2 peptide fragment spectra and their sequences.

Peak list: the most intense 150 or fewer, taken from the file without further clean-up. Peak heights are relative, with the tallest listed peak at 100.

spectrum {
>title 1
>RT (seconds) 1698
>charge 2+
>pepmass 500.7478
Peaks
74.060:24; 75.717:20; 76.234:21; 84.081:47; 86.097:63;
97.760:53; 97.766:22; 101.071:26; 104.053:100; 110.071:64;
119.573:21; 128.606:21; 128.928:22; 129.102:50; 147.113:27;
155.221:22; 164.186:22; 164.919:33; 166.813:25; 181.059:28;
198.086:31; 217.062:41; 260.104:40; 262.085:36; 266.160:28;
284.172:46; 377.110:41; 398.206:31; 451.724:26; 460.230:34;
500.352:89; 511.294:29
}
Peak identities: 147.113 -> y1 +K, 284.172 -> y2 +H, 398.206 -> y3 +N, 511.294 -> y4 +L, 262.085 -> b2 +M[+15.9949]N, 377.110 -> b3 +D, 129.102 -> y1-H2O, 266.160 -> y2-H2O, 198.086 -> b2-CH4SO, 84.081 -> K-NH3 immonium, 86.097 -> L/I immonium, 104.053 -> M immonium, 110.071 -> H immonium
Candidates:
1. M[+15.9949]NDILNHK - 99%
Matched intensity: 50%
Cleavages seen: 6 of 7
Neutral mass: 999.481 Da

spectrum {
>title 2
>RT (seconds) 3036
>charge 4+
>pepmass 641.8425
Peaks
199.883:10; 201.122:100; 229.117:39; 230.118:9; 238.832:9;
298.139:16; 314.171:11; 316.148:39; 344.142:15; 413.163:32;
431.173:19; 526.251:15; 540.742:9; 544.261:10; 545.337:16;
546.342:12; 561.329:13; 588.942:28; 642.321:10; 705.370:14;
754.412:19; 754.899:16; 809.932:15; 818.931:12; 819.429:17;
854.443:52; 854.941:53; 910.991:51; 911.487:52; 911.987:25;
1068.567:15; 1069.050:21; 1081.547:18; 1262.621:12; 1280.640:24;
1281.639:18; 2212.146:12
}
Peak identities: 561.329 -> y5, 1081.547 -> y9, 1280.640 -> y11 +AQ, 754.412 -> y13++ +VK, 818.931 -> y14++ +E, 854.443 -> y15++ +A, 910.991 -> y16++ +I, 1068.567 -> y19++ +DSI, 201.122 -> b2 +SL, 316.148 -> b3 +D, 544.261 -> b5 +LD, 1262.621 -> y11-H2O, 809.932 -> y14-H2O++, 298.139 -> b3-H2O, 526.251 -> b5-H2O, 229.117 -> internal-LD, 314.171 -> internal-IAE, 344.142 -> internal-DLD, 431.173 -> internal-DLDS, 230.118 -> internal-LD iso1, 819.429 -> y14++ iso1, 854.941 -> y15++ iso1, 911.487 -> y16++ iso1, 911.987 -> y16++ iso2, 1281.639 -> y11 iso1
Candidates:
1. SLDLDSIIAEVKAQYEDIAQKSK - 99%
Matched intensity: 78%
Cleavages seen: 11 of 22
Neutral mass: 2563.341 Da

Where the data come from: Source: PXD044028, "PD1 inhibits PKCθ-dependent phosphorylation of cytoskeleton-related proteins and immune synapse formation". Organism(s): Homo sapiens. Proteolytic enzyme: trypsin.